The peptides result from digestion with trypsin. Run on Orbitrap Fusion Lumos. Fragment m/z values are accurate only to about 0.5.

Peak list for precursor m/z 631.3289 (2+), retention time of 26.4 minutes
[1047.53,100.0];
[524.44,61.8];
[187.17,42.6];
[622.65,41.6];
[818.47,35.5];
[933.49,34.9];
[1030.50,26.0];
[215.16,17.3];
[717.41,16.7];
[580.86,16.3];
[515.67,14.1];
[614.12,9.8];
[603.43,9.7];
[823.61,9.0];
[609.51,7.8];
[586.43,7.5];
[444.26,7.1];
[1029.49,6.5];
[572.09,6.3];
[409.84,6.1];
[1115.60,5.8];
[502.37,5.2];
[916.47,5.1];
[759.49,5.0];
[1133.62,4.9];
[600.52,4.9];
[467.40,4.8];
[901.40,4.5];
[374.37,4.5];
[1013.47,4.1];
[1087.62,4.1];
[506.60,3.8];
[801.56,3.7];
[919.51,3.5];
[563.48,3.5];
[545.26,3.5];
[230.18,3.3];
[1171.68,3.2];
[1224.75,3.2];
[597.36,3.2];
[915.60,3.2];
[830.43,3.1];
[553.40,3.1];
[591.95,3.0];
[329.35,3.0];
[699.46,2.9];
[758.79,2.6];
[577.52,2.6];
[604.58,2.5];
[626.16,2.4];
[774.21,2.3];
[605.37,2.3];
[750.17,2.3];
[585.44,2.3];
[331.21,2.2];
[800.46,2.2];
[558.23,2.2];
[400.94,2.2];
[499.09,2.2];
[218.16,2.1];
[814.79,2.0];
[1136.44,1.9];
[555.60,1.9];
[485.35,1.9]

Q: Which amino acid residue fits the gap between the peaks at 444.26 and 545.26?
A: Subtraction gives 101.00, which matches the residue mass of threonine (T) (101.05).

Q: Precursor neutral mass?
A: The expression (m/z − 1.00728) × 2 evaluates to 1260.643 Da.

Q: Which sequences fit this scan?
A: TLNDTNTQRAK [99%]

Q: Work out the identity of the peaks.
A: 218.16 = y(2); 374.37 = y(3); 502.37 = y(4); 603.43 = y(5); 717.41 = y(6); 818.47 = y(7); 409.84 = y(7)^2+; 933.49 = y(8); 467.40 = y(8)^2+; 1047.53 = y(9); 524.44 = y(9)^2+; 580.86 = y(10)^2+; 215.16 = b(2); 329.35 = b(3); 444.26 = b(4); 545.26 = b(5); 1115.60 = b(10); 485.35 = y(4)-NH3; 585.44 = y(5)-H2O; 586.43 = y(5)-NH3; 699.46 = y(6)-H2O; 800.46 = y(7)-H2O; 916.47 = y(8)-NH3; 1029.49 = y(9)-H2O; 1030.50 = y(9)-NH3; 187.17 = a(2); 1087.62 = a(10); 515.67 = y(9)-H2O^2+ or y(9)-NH3^2+; 622.65 = precursor-H2O^2+; 604.58 = y(5) isotope

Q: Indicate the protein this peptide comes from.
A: Myosin-6 (LOC110087834, A0ABM5EJ37), residues 1271 to 1281.

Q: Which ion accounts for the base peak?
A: m/z 1047.53, ion y(9), the last 9 residues (NDTNTQRAK), charge 1+.

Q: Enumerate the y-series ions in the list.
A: y2, y3, y4, y5, y6, y7, y8, y9 and y10.

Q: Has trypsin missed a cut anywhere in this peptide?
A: 1 found, after R9.